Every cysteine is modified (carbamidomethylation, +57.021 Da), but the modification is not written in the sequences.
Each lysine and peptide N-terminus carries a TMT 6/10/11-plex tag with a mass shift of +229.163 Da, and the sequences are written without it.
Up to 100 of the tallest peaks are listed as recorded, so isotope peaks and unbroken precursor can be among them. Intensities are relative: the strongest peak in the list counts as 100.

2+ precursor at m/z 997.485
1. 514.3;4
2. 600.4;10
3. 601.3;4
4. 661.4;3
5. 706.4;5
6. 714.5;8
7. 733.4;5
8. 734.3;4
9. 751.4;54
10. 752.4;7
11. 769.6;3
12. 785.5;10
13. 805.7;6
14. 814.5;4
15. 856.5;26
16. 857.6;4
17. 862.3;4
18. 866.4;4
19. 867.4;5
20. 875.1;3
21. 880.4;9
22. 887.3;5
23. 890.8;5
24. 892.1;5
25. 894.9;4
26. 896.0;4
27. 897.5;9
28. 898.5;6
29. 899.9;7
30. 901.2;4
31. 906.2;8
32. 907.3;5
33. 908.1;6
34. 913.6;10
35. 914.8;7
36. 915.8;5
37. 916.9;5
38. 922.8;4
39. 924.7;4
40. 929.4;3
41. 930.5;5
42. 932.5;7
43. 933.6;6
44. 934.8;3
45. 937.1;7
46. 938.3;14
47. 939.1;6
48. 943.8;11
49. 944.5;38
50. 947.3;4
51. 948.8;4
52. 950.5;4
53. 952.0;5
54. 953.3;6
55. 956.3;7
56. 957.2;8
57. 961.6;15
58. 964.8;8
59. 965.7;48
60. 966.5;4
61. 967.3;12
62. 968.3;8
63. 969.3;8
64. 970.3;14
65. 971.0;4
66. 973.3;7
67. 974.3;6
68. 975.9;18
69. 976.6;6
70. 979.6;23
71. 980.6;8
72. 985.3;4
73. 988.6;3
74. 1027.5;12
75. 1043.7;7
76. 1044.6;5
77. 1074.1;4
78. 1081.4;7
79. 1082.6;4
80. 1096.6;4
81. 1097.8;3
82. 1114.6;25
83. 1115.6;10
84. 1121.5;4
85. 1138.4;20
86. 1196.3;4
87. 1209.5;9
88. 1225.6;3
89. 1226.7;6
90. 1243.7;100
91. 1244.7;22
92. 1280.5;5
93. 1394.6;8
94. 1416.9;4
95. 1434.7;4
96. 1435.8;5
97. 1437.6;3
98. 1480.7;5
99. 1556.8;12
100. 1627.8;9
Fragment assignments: y7 = 751.4, y8 +E = 880.4, y9 +S = 967.3, y10 +N = 1081.4, y11 +G = 1138.4, y12 +A = 1209.5, y13 +A = 1280.5, y14 +N = 1394.6, b4 = 600.4, b5 +N = 714.5, b6 +A = 785.5, b7 +A = 856.5, b8 +G = 913.6, b9 +N = 1027.5, b10 +S = 1114.6, b11 +E = 1243.7, b14 +PSE = 1556.8, b15 +A = 1627.8, y7-H2O = 733.4, y8-H2O = 862.3, y11-NH3 = 1121.5, b10-H2O = 1096.6, b11-H2O = 1225.6, b11-NH3 = 1226.7, b4 iso1 = 601.3, y7 iso1 = 752.4, b7 iso1 = 857.6, b8 iso1 = 914.8, y9 iso1 = 968.3, y10 iso1 = 1082.6, b10 iso1 = 1115.6, b11 iso1 = 1244.7
Peptide call: VTAVNAAGNSEPSEASNF (secure, 99%)
Calculated mass: 1992.9592 Da
Explained intensity: 47%
Neutral mass: 1992.955 Da
Peptide ends: one end was not made by the enzyme
Order not shown by the fragments: V1-V4, P12-E14, S16-F18

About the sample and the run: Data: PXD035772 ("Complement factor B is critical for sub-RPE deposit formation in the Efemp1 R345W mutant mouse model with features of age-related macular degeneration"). Biological source: Mus musculus. Digestion enzyme: trypsin. These are CID spectra acquired on Orbitrap Fusion Lumos. Fragment masses are of low resolution, good to about 0.5 m/z.